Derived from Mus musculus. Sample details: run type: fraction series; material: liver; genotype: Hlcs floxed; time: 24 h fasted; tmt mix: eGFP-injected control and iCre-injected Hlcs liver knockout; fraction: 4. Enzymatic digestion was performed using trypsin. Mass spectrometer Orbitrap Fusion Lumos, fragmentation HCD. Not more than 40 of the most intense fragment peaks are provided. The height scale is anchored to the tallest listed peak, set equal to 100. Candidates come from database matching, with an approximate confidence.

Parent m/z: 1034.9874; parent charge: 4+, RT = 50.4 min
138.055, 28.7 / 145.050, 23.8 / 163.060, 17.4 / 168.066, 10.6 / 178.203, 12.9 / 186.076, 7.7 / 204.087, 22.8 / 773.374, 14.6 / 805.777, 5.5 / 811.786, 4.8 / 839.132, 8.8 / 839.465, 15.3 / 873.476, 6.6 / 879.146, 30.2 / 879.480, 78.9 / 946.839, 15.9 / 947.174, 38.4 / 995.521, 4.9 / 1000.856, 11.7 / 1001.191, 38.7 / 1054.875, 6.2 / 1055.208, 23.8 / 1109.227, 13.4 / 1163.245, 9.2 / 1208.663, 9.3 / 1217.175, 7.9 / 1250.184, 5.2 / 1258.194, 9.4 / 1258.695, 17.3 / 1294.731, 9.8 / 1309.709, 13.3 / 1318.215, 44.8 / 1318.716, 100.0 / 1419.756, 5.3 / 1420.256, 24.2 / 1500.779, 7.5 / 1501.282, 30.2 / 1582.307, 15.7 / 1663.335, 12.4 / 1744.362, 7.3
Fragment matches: no assignments
Sequences that fit: unknown
Neutral mass: 4135.920 Da